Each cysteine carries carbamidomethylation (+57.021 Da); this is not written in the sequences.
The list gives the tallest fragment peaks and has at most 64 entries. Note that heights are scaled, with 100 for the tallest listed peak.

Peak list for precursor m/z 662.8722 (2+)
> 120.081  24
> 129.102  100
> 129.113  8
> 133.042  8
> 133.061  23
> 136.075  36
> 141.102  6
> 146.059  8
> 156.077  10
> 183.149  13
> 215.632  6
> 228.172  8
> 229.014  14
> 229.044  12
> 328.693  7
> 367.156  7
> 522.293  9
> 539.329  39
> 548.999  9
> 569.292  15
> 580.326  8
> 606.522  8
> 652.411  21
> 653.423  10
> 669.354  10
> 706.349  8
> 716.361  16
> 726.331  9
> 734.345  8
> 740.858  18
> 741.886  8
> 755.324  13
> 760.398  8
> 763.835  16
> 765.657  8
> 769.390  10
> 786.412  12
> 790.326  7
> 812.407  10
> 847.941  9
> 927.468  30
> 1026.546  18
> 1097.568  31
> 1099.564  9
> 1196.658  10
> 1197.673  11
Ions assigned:
mz,ion
539.33,y5
652.41,y6
927.47,y8
1026.55,y9
1097.57,y10
1196.66,y11
228.17,b2
786.41,b7
522.29,y5-17
769.39,b7-17
129.11,R immonium
133.04,C(cam) immonium
What it could be:
* KVAVCDIPPRGL: 99%
Molecular formula: C58H101N17O16S
Precursor mass error: -2.6 ppm
Intensity explained: 30%
Bond coverage: 6 of 11
Precursor neutral mass: 1323.730 Da
Order not shown by the fragments: C5-D6, P8-L12

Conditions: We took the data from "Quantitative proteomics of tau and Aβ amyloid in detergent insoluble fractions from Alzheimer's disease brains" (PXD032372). The sample under study is from Homo sapiens. Recorded for this sample: material: frontal cortex; clinical group: Alzheimer's disease. Enzyme used for proteolysis: Lys-N. The measurements used Orbitrap Eclipse as the mass spectrometer and HCD for fragmentation.